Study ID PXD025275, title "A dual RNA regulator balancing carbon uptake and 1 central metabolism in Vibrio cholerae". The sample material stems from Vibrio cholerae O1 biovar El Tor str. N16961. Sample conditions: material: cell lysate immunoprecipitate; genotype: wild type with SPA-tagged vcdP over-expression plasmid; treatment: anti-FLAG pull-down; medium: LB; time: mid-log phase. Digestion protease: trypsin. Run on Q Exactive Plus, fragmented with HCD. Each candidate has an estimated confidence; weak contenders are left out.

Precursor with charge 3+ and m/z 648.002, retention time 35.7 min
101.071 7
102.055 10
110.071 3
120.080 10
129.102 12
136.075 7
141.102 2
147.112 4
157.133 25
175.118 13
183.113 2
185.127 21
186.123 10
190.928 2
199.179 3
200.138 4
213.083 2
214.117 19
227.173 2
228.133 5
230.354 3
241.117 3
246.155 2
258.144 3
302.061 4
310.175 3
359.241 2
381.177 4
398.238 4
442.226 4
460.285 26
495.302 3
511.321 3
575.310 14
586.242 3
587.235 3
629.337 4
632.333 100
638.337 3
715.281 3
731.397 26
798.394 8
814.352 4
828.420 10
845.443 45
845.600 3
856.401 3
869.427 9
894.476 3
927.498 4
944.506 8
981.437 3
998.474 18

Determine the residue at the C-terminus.
R, arginine.

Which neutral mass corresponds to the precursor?
Taking the proton mass 1.00728 off the m/z and then multiplying by 3 gives 1940.984 Da.

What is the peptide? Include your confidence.
AIVNLDDGAEVNVGDTLAR
Match confidence: 99%

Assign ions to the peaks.
102.055,immonium E
157.133,a2
175.118,y1
185.127,b2
186.123,VN-CO internal
200.138,NL-CO internal
214.117,VN internal
228.133,NL internal
246.155,y2
359.241,y3
398.238,b4
442.226,VNLD internal
460.285,y4
511.321,b5
575.310,y5
632.333,y6
731.397,y7
798.394,b8
828.420,y8-NH3
845.443,y8
869.427,b9
944.506,y9
998.474,b10

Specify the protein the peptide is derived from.
DNA-directed RNA polymerase subunit beta' (rpoC, Q9KV29), residues 1105 to 1123.